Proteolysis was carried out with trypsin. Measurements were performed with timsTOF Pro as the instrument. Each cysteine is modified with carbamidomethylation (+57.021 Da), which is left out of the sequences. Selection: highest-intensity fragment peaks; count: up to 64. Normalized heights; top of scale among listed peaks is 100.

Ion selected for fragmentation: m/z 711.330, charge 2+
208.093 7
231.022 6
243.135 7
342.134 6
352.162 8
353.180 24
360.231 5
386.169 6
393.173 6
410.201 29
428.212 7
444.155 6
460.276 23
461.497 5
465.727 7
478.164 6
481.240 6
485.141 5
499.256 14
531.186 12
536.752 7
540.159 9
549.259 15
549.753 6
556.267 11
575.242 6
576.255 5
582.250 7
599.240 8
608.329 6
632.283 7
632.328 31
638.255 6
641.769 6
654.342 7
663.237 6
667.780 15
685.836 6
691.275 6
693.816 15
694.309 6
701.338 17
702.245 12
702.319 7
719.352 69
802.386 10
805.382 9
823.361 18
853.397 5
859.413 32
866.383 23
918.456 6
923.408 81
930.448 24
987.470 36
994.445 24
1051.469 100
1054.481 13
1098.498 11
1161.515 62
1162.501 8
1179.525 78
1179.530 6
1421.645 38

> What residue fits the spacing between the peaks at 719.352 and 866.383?
The residue mass of methionine (M) with oxidation is 147.035, which matches the gap of 147.031.

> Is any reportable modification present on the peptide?
Yes, as follows: oxidation on M7.

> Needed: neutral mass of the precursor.
Using (m/z − 1.00728) × 2, the mass is 1420.645 Da.

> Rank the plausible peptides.
ELQGAGM[Oxidation]SGDALEK
Confidence: 0.99
Alternatives: none close

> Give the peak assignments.
243.135: b(2)
353.180: b(3)-H2O
410.201: b(4)-H2O
428.212: b(4)
460.276: y(4)
481.240: b(5)-H2O
499.256: b(5)
556.267: b(6)
632.328: y(6)
701.338: y(7)-H2O
702.319: precursor-H2O²⁺
719.352: y(7)
802.386: y(8)-CH4SO
859.413: y(9)-CH4SO
866.383: y(8)
923.408: y(9)
930.448: y(10)-CH4SO
987.470: y(11)-CH4SO
994.445: y(10)
1051.469: y(11)
1161.515: y(12)-H2O
1162.501: y(12)-NH3
1179.530: y(12)
1421.645: precursor